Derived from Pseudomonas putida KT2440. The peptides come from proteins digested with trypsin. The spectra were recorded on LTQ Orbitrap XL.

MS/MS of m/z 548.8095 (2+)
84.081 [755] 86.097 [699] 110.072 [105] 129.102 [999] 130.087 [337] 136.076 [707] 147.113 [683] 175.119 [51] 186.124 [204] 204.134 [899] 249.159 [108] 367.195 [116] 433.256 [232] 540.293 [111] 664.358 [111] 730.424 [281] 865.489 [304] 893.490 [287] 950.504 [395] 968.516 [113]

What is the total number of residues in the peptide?
9 amino acid residues.

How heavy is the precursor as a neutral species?
It is 1095.604 Da, since (m/z − 1.00728) × 2 gives that value.

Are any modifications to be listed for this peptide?
The answer is no.

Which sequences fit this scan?
LYRPLSYGK, probability 0.99

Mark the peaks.
84.081,imm K-NH3
86.097,imm L/I
129.102,y1-H2O
130.087,y1-NH3
136.076,imm Y
147.113,y1
186.124,y2-H2O
204.134,y2
249.159,a2
367.195,y3
433.256,b3
540.293,precursor-NH3^2
664.358,y6
730.424,b6
865.489,a7
893.490,b7
950.504,b8